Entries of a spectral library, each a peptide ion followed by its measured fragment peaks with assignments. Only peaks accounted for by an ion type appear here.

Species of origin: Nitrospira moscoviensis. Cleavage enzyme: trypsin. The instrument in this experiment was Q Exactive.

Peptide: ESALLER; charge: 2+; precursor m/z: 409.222
ion 84.044: 6 immonium E-H2O
ion 86.096: 100 immonium L/I
ion 102.055: 17 a1
ion 112.086: 2 immonium R-NH3
ion 131.081: 2 SA-CO internal
ion 157.132: 5 AL-CO internal
ion 158.091: 3 y1-NH3
ion 159.075: 2 SA internal
ion 175.118: 31 y1
ion 185.127: 2 AL internal
ion 189.086: 3 a2
ion 199.070: 5 b2-H2O
ion 215.137: 26 LE-CO internal
ion 243.132: 6 LE internal
ion 270.106: 4 b3-H2O
ion 287.133: 5 y2-NH3
ion 304.159: 16 y2
ion 400.218: 2 parent-H2O²⁺
ion 417.243: 29 y3
ion 530.326: 8 y4
ion 601.364: 5 y5
ID confidence: 0.99

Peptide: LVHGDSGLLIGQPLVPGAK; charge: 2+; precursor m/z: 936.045
ion 129.103: 8 y1-H2O
ion 147.113: 7 y1
ion 155.082: 7 PG internal
ion 183.150: 6 PL-CO internal
ion 185.165: 3 a2
ion 195.088: 3 HG internal
ion 211.145: 9 PL internal
ion 218.150: 7 y2
ion 226.119: 14 QP internal
ion 275.172: 7 y3
ion 299.173: 3 IGQ internal
ion 310.116: 4 HGD internal
ion 310.215: 4 PLV internal
ion 332.210: 5 b3-H2O
ion 350.220: 14 b3
ion 354.215: 6 y4-H2O
ion 372.225: 100 y4
ion 471.294: 6 y5
ion 522.272: 4 b5
ion 666.321: 3 b7
ion 681.434: 11 y7
ion 751.413: 4 a8
ion 779.405: 15 b8
ion 866.513: 6 y9
ion 892.489: 16 b9
ion 1005.571: 11 b10
ion 1190.653: 11 b12
ion 1287.701: 5 b13
ID confidence: 0.99